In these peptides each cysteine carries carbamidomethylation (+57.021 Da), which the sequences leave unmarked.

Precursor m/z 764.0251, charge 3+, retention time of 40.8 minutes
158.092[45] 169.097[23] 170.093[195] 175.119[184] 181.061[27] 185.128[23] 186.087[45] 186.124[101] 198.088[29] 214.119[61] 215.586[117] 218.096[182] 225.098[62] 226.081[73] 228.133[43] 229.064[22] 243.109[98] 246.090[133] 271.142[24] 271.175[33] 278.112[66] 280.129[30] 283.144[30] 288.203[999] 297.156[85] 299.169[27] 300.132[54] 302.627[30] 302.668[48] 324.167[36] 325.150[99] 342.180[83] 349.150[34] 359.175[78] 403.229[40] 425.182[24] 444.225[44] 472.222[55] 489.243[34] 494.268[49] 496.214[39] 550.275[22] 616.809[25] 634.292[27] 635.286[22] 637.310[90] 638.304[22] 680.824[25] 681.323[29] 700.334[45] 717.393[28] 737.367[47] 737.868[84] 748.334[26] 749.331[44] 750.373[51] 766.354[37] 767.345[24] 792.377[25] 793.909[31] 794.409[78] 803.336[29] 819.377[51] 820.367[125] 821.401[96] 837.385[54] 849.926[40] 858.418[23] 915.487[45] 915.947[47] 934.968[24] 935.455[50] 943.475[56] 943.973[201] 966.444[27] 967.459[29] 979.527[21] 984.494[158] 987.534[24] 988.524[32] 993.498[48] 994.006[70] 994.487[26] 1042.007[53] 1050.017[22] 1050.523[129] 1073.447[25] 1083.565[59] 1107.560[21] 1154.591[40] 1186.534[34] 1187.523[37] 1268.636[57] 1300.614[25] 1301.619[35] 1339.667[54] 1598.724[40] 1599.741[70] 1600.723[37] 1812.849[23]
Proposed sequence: NMLTDDNFANAVYALSSCRK - confident
Mods: only the fixed ones
Elemental formula: C96H152N28O33S2
Mass error: +0.7 ppm
Intensity explained: 16%
Source protein: Fimbrin (EmuJ_000786800, A0A068Y664)
Location: 559-578
Identified fragments: 218.096 a2, 229.064 b2-NH3, 246.090 b2, 359.175 b3, 550.275 y4, 637.310 y5, 792.377 y14-NH3^2, 858.418 y15^2, 966.444 y17^2, 967.459 y8-NH3, 984.494 y8, 1083.565 y9, 1154.591 y10, 1268.636 y11, 1339.667 y12, 1812.849 y16-H2O

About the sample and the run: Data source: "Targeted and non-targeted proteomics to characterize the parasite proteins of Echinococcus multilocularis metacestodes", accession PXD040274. The biological material was derived from Echinococcus multilocularis. The sample: material: metacestode vesicle tissue; method: nanoLC C18, Q Exactive, data-dependent label-free. The proteins had been digested by trypsin. Peptides were fragmented with HCD.